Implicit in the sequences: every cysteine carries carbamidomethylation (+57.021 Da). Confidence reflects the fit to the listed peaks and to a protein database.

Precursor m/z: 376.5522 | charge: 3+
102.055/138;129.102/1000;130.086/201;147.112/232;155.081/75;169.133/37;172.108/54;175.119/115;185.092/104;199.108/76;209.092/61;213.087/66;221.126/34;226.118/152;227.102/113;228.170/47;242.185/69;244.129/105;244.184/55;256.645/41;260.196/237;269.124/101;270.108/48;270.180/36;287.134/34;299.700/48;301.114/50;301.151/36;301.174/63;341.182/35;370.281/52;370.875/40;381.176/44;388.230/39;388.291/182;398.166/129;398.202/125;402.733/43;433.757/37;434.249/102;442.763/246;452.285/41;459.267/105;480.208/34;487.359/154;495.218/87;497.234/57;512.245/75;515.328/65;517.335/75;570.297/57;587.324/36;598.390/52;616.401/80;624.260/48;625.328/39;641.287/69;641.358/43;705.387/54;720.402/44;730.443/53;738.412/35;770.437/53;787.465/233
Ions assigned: 147.112 (y1 +K), 260.196 (y2 +L), 388.291 (y3 +K), 487.359 (y4 +V), 244.184 (y4^2), 616.401 (y5 +E), 730.443 (y6 +N), 787.465 (y7 +G), 442.763 (y8^2 +P), 244.129 (b2 +KD), 341.182 (b3 +P), 398.202 (b4 +G), 512.245 (b5 +N), 641.287 (b6 +E), 129.102 (y1-H2O), 130.086 (y1-NH3), 242.185 (y2-H2O), 370.281 (y3-H2O), 598.390 (y5-H2O), 299.700 (y5-H2O^2), 770.437 (y7-NH3), 433.757 (y8-H2O^2), 434.249 (y8-NH3^2), 226.118 (b2-H2O), 227.102 (b2-NH3), 381.176 (b4-NH3), 495.218 (b5-NH3), 624.260 (b6-NH3), 370.875 (parent-NH3^3), 155.081 (internal-PG), 185.092 (internal-DP-CO), 213.087 (internal-DP), 228.170 (internal-VK), 269.124 (internal-PGN), 270.108 (internal-DPG), 301.114 (internal-GNE), 398.166 (internal-PGNE), 497.234 (internal-PGNEV), 625.328 (internal-PGNEVK), 102.055 (imm(E))
Hits: {"KDPGNEVKLK": "99%"}
Calculated monoisotopic mass: 1126.6346 Da
Precursor error: +0.1 ppm
Bonds covered: 8 of 9
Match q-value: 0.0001
From protein: Enoyl-CoA delta isomerase 2 (ECI2, O75521)
Precursor neutral mass: 1126.635 Da

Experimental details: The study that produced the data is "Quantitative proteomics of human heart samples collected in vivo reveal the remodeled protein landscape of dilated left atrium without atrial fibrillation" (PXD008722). The sample under study is from Homo sapiens. The sample: material: right atrium biopsy; clinical group: mitral valve regurgitation; fraction: 3. Protease: trypsin. The instrument in this experiment was Q Exactive; ions were fragmented by HCD.